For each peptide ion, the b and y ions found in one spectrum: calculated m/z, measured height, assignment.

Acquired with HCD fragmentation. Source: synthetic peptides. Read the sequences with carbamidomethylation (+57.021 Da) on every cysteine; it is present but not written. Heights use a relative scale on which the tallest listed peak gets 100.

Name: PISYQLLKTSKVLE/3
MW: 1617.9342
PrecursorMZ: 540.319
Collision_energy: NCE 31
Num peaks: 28
148.0604 18 y(1)
211.1441 25 b(2)
261.1445 29 y(2)
298.1761 6 b(3)
360.2129 2 y(3)
402.7449 5 y(7)++
459.2870 2 y(8)++
461.2395 3 b(4)
488.3079 2 y(4)
515.8290 2 y(9)++
566.3240 3 b(10)++
575.3399 11 y(5)
579.8583 5 y(10)++
589.2980 12 b(5)
630.3715 7 b(11)++
661.3900 8 y(11)++
676.3876 15 y(6)
679.9058 10 b(12)++
702.3821 12 b(6)
704.9059 100 y(12)++
736.4478 2 b(13)++
761.4480 34 y(13)++
804.4825 18 y(7)
815.4662 3 b(7)
917.5666 8 y(8)
1030.6506 4 y(9)
1131.6409 2 b(10)
1158.7092 2 y(10)

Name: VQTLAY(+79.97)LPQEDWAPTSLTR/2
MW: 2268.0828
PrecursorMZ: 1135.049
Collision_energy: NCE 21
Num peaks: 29
175.1190 7 y(1)
228.1343 7 b(2)
276.1666 8 y(2)
329.1819 9 b(3)
389.2507 5 y(3)
442.2660 10 b(4)
476.2827 4 y(4)
513.3031 12 b(5)
674.3832 93 y(6)
745.4203 28 y(7)
756.3328 44 b(6)
869.4169 90 b(7)
931.4996 12 y(8)
966.4696 3 b(8)
970.9613 5 y(16)++
1021.4852 17 y(17)++
1046.5265 13 y(9)
1085.5144 1 y(18)++
1094.5282 5 b(9)
1175.5691 9 y(10)
1223.5708 7 b(10)
1303.6277 2 y(11)
1338.5978 6 b(11)
1400.6804 100 y(12)
1513.7645 24 y(13)
1524.6770 7 b(12)
1595.7141 22 b(13)
1756.7942 8 y(14)
1827.8313 5 y(15)

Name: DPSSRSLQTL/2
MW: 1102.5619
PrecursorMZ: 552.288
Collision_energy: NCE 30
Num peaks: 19
132.1019 29 y(1)
213.0870 22 b(2)
233.1496 83 y(2)
300.1190 10 b(3)
315.6457 2 b(6)++
361.2082 6 y(3)
372.1878 6 b(7)++
387.1510 1 b(4)
436.2170 39 b(8)++
486.7409 29 b(9)++
494.7747 14 y(9)++
630.2842 9 b(6)
717.4254 7 y(6)
743.3682 48 b(7)
804.4574 21 y(7)
871.4268 100 b(8)
891.4894 42 y(8)
972.4745 22 b(9)
988.5422 2 y(9)